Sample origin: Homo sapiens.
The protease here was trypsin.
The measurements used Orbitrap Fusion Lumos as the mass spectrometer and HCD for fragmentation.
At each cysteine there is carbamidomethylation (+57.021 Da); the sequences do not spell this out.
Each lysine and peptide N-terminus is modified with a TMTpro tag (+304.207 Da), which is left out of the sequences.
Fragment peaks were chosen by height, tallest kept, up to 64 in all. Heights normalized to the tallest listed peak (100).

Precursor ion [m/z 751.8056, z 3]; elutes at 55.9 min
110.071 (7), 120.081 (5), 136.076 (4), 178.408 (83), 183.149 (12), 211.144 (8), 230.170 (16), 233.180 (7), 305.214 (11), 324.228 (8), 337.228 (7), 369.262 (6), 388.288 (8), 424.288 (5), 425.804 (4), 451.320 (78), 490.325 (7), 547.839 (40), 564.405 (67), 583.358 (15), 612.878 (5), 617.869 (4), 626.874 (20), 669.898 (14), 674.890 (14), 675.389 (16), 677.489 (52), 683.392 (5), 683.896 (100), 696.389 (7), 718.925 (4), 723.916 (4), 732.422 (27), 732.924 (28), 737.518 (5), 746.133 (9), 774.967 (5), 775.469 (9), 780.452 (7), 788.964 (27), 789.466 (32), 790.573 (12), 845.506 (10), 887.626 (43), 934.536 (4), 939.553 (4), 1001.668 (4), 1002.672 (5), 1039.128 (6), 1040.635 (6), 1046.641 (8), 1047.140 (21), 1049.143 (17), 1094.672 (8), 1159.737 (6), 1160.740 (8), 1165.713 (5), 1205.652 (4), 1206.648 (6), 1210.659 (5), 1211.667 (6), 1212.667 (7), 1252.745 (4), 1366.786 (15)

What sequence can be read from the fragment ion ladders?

A neutral mass of 2252.395 Da follows from the precursor at m/z 751.8056 with charge 3+.

Start at 19.018 (water plus a proton) and follow the y series from the C-terminus:
y1 451.320: +432.302 = K(+304.21)
y2 564.405: +113.085 = L/I
y3 677.489: +113.084 = L/I
y4 790.573: +113.084 = L/I
y5 887.626: +97.053 = P
y6 1001.668: +114.042 = N
y8 1159.737: +158.069 = possibly A + S, or G + T (order not shown)
Step from the final y ion to the whole peptide (MH+): 1093.67 = an unresolved gap

Here is the b series, read from the N-terminus and starting from a proton (1.007):
b1 737.518: +736.511 = K(+304.21) with the terminal +304.21
b? 1094.672: +357.154 = an unresolved gap
b? 1165.713: +71.041 = A
b? 1252.745: +87.032 = S
b? 1366.786: +114.041 = N

Together the steps give K[gap 357.154]ASNPLLLK, with each open stretch written as its mass. Each L may be isoleucine.

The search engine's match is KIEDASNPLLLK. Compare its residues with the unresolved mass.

IED weighs 357.154, for the gap of 357.154.
Calculated mass 2252.393 Da; observed 2252.395 Da.

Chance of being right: 99%
Peak identities:
- 183.15: internal-PL-CO
- 211.14: internal-PL
- 305.21: cleaved tag
- 324.23: internal-PLL
- 369.26: b1(2+)
- 425.80: b2(2+)
- 451.32: y1
- 490.33: b3(2+)
- 547.84: b4(2+)
- 564.41: y2
- 583.36: b5(2+)
- 617.87: b6-H2O(2+)
- 626.87: b6(2+)
- 674.89: b7-H2O(2+)
- 675.39: b7-NH3(2+)
- 677.49: y3
- 683.90: b7(2+)
- 732.42: b8(2+)
- 732.92: b8(2+) 13C
- 737.52: b1
- 746.13: p-NH3(3+)
- 780.45: b9-NH3(2+)
- 788.96: b9(2+)
- 789.47: b9(2+) 13C
- 790.57: y4
- 845.51: b10(2+)
- 887.63: y5
- 1001.67: y6
- 1002.67: y6 13C
- 1094.67: b4
- 1159.74: y8
- 1160.74: y8 13C
- 1165.71: b5
- 1252.75: b6
- 1366.79: b7